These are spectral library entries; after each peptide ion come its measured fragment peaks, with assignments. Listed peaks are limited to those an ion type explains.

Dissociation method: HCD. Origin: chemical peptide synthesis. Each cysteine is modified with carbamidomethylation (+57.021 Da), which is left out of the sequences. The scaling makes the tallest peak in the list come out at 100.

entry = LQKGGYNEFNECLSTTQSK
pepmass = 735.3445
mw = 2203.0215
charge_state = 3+
mass/charge    Relative       annotation
============================================
120.081        34             imm F
129.102        22             y1-H2O
136.076        8              imm Y
147.113        13             y1
201.123        9              int. LS
234.145        24             y2
242.150        27             b2
244.093        11             int. NE
362.203        17             y3
445.724        14             b8^2
462.728        11             y8^2
463.251        17             y4
519.257        9              b9^2
564.297        34             y5
576.279        13             b10^2
632.287        8              b11-NH3^2
640.798        24             b11^2
651.329        100            y6
720.815        8              b12^2
729.671        33             parent-NH3^3
761.393        14             b7
764.413        54             y7
777.356        9              b13^2
890.437        31             b8
924.445        62             y8
973.432        10             y17-NH3^2
981.948        18             y17^2
1037.498       22             b9
1053.487       36             y9
1151.551       12             b10
1167.532       44             y10
1280.592       8              b11
1281.587       9              b11 M+1
1314.603       10             y11
Reliability: 99%

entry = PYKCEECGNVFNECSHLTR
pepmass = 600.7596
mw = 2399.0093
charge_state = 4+
mass/charge    Relative       annotation
============================================
120.081        4              imm F
233.129        7              a2
261.123        5              b2
387.187        5              y6^2
404.172        6              b6^2
484.187        10             b7^2
508.729        9              y8^2
512.696        4              b8^2
526.306        4              y4
531.899        6              y13^3
561.200        8              b9-NH3^2
569.720        12             b9^2
573.269        3              y9-H2O^2
573.752        4              y9-NH3^2
582.268        62             y9^2
596.259        25             parent-H2O^4
596.505        88             parent-NH3^4
596.754        100            parent-NH3^4 M+1
610.742        8              b10-NH3^2
613.346        5              y5
619.253        20             b10^2
631.801        16             y10^2
671.266        4              b16^3
688.828        6              y11^2
692.786        3              b11^2
713.975        16             y17^3
717.335        16             y12^2
768.327        16             y18^3
773.366        5              y6
797.346        8              y13^2
902.409        3              y7
Reliability: 99%

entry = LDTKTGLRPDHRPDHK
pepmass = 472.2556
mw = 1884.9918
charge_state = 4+
mass/charge    Relative       annotation
============================================
110.072        7              imm H
129.103        41             y1-H2O
130.087        6              y1-NH3
147.113        9              y1
201.124        13             a2
229.119        19             b2
230.150        12             int. TK
266.161        12             y2-H2O
284.172        29             y2
294.168        4              int. HR
386.204        69             y6-H2O^2
395.210        100            y6^2
415.229        8              y14^4
415.478        5              y14^4 M+1
467.754        35             parent-H2O^4
468.004        31             parent-NH3^4
476.921        6              y12^3
506.248        26             int. RPDH
519.620        9              y13^3
534.950        30             b14^3
540.298        17             b10-H2O^2
549.302        94             b10^2
553.302        30             y14^3
580.637        15             b15^3
591.644        38             y15^3
664.355        5              y11^2
705.873        10             y12-H2O^2
714.878        23             y12^2
789.411        5              y6
Reliability: 99%

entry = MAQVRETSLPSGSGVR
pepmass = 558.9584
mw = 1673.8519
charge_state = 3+
mass/charge    Relative       annotation
============================================
129.102        34             int. GV-CO
157.097        10             int. GV
158.092        5              y1-NH3
175.091        12             a2
175.119        22             y1
183.149        4              int. LP-CO
185.092        7              int. PS
200.104        3              int. AQ
203.084        6              b2
211.144        5              int. LP
314.182        4              y3-NH3
330.178        24             y7^2
331.144        7              b3
331.208        3              y3
418.241        4              y4
458.239        4              y5-NH3
475.263        25             y5
544.288        6              y6-H2O
562.295        73             y6
586.317        5              b5
623.331        4              y12^2
641.341        10             y7-H2O
642.328        9              y7-NH3
659.348        100            y7
672.867        4              y13^2
673.369        4              y13^2 M+1
715.358        3              b6
728.385        4              y14-NH3^2
736.893        8              y14^2
737.394        8              y14^2 M+1
772.412        14             y15^2
788.408        4              a7
816.406        3              b7
875.442        22             a8
885.428        20             b8-H2O
903.436        28             b8
988.525        34             a9
1016.522       8              b9
Reliability: 99%